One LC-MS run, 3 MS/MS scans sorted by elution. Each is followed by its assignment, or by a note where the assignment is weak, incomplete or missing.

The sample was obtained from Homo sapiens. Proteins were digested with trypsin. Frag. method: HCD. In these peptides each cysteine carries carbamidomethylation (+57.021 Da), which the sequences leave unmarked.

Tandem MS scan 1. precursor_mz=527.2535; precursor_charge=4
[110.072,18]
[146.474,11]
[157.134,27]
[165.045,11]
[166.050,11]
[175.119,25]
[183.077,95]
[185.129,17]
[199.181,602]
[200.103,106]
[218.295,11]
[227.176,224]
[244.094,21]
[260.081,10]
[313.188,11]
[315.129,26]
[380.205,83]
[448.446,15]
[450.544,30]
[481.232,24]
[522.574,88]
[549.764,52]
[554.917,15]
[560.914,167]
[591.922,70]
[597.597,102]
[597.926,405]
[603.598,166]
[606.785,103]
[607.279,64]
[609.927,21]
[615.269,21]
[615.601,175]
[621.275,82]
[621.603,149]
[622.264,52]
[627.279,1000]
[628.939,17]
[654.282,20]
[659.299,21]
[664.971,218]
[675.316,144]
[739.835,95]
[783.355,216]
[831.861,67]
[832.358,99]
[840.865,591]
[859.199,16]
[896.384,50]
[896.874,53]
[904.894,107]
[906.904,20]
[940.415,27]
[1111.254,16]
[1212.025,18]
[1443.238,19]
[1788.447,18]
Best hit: LLAQDSEHNHSDRNWQR
Reliability: 99%
Peaks accounted for: H immonium at 110.072 | internal LA-CO at 157.134 | y1 at 175.119 | internal LA at 185.129 | a2 at 199.181 | internal AQ at 200.103 | b2 at 227.176 | internal QD at 244.094 | internal LAQ at 313.188 | internal AQD at 315.129 | y5 2+ at 380.205 | y10 3+ at 450.544 | y7 2+ at 481.232 | y12 3+ at 522.574 | y8 2+ at 549.764 | y13 3+ at 560.914 | y14 3+ at 603.598 | y9 2+ at 606.785 | y15 3+ at 627.279 | y16 3+ at 664.971 | y10 2+ at 675.316 | y11 2+ at 739.835 | y12 2+ at 783.355 | y13-H2O 2+ at 831.861 | y13-NH3 2+ at 832.358 | y13 2+ at 840.865 | y14-NH3 2+ at 896.384 | y14 2+ at 904.894 | y15 2+ at 940.415

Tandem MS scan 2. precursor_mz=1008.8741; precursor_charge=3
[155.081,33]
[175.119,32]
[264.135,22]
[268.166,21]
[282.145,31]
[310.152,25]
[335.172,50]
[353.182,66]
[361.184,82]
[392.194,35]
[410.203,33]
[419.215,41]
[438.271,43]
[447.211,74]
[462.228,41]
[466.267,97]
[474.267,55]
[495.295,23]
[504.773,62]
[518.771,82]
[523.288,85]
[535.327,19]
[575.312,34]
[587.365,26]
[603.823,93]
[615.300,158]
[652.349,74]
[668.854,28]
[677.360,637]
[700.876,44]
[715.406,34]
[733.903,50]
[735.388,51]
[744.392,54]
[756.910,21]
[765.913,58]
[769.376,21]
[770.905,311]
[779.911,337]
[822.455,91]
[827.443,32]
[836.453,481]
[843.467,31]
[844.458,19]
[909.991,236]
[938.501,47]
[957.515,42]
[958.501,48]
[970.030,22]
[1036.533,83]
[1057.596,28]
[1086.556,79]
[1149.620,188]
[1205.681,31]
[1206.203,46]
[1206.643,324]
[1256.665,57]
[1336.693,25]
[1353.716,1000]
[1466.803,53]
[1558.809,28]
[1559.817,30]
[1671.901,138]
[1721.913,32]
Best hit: ATHHPAPGPGLLGPPSAIPGLQ(deam)NQQLLGER
Reliability: 40%
Also possible: ATHHPAPGPGLLGPPSAIPGLQN(deam)QQLLGER 35%; ATHHPAPGPGLLGPPSAIPGLQNQ(deam)QLLGER 20%
The site of the modification is ambiguous.
Peaks accounted for (top candidate): b2-H2O at 155.081 | y1 at 175.119 | internal PPS-H2O at 264.135 | internal PGL at 268.166 | internal PPS at 282.145 | b3 at 310.152 | internal PPSA at 353.182 | y3 at 361.184 | a4 at 419.215 | internal PGLLG at 438.271 | b4 at 447.211 | b10 2+ at 462.228 | internal PPSAI at 466.267 | y4 at 474.267 | b11 2+ at 518.771 | internal PSAIPG at 523.288 | internal PGPGLL at 535.327 | b12 2+ at 575.312 | b13 2+ at 603.823 | b6 at 615.300 | b14 2+ at 652.349 | y12-NH3 2+ at 668.854 | y12 2+ at 677.360 | b15 2+ at 700.876 | y6 at 715.406 | y13 2+ at 733.903 | b16-H2O 2+ at 735.388 | b16 2+ at 744.392 | b8 at 769.376 | b17-H2O 2+ at 770.905 | b17 2+ at 779.911 | b18-H2O 2+ at 827.443 | b18 2+ at 836.453 | y7 at 843.467 | y17 2+ at 909.991 | y18 2+ at 938.501 | y8 at 957.515 | b21 2+ at 970.030 | b11 at 1036.533 | y9 at 1086.556 | b12 at 1149.620 | b13 at 1206.643 | y11 at 1256.665 | y12-NH3 at 1336.693 | y12 at 1353.716 | y13 at 1466.803 | b17 at 1558.809 | b17 isotope at 1559.817 | b18 at 1671.901 | y16 at 1721.913

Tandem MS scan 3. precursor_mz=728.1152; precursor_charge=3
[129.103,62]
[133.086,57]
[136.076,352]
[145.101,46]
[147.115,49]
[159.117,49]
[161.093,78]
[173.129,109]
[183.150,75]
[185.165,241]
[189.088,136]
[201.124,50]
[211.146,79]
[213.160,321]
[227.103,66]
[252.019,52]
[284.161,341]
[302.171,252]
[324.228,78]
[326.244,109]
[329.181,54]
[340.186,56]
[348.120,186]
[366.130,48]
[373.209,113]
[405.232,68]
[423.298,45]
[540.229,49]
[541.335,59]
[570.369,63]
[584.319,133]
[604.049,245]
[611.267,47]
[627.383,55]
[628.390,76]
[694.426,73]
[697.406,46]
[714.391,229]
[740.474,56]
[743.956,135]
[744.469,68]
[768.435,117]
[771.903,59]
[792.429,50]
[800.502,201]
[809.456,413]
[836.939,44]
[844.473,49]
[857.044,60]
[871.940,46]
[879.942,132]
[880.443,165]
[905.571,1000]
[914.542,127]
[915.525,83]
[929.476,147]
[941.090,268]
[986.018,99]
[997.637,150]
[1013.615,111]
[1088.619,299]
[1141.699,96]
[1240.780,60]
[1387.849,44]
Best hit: TSLAPIIVFVKVSSPKVLQR
Reliability: 99%
Peaks accounted for: a2 at 161.093 | b2 at 189.088 | b3-H2O at 284.161 | b3 at 302.171 | internal PII at 324.228 | internal IIV at 326.244 | b4 at 373.209 | internal PIIV at 423.298 | internal PIIVF at 570.369 | y12 2+ at 694.426 | y6 at 740.474 | y13 2+ at 743.956 | y14 2+ at 800.502 | y15 2+ at 857.044 | y16 2+ at 905.571 | y8 at 914.542 | y17 2+ at 941.090 | y18 2+ at 997.637 | y9 at 1013.615 | y10 at 1141.699 | y11 at 1240.780 | y12 at 1387.849